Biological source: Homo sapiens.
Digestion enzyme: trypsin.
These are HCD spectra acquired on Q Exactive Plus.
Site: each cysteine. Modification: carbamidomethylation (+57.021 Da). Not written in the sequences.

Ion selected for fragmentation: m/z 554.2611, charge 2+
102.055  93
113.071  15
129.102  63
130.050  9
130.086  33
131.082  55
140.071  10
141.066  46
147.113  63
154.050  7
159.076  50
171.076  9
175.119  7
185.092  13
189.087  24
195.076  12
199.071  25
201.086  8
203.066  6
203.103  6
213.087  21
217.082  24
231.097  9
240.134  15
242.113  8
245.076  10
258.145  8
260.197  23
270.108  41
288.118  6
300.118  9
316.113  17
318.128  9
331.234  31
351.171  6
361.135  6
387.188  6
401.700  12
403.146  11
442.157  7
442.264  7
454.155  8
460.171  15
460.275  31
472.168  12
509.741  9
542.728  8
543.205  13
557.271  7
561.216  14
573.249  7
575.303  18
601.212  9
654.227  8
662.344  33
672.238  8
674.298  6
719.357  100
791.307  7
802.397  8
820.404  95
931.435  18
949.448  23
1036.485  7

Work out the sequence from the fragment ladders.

For precursor m/z 554.2611 and charge 2+: neutral mass 1106.508 Da.

The y ladder begins at 19.018 (water plus a proton) and is read from the C-terminus:
y1 147.113: +128.095 = K
y2 260.197: +113.084 = L/I
y3 331.234: +71.037 = A
y4 460.275: +129.041 = E
y5 575.303: +115.028 = D
y7 719.357: +144.054 = a gap that may be G + S (this step gives no order)
y8 820.404: +101.047 = T
y9 949.448: +129.044 = E
y10 1036.485: +87.037 = S
From the end of the y ladder to the whole peptide (MH+): 71.03 = A

With a proton (1.007) as the starting point, the b ladder from the N-terminus reads:
b2 159.076: +158.069 = a gap that may be A + S, or G + T (this step gives no order)
b3 288.118: +129.042 = E

Sequence with mass gaps: ASET[gap 144.054]DEALK. L stands for leucine or isoleucine, which have the same mass.

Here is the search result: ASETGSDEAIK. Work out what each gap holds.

Gap 144.054 -> GS (144.053)
Whole peptide: calculated 1106.509 Da, measured 1106.508.

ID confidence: 99%
Explained peaks:
y1 147.113
y2 260.197
y3 331.234
y4 460.275
y5 575.303
y7 719.357
y8 820.404
y9 949.448
y10 1036.485
b2 159.076
b3 288.118
y1-H2O 129.102
y1-NH3 130.086
y4-H2O 442.264
y8-H2O 802.397
y8-H2O++ 401.700
y9-H2O 931.435
y10-H2O++ 509.741
b2-H2O 141.066
b3-H2O 270.108
a2 131.082
int. SE-CO 189.087
int. SE-H2O 199.071
int. EA 201.086
int. SD 203.066
int. ET-CO 203.103
int. ET-H2O 213.087
int. SE 217.082
int. ET 231.097
int. DE 245.076
int. SET-H2O 300.118
int. DEA 316.113
int. SET 318.128
int. TGSD 361.135
int. SDEA 403.146
immonium E 102.055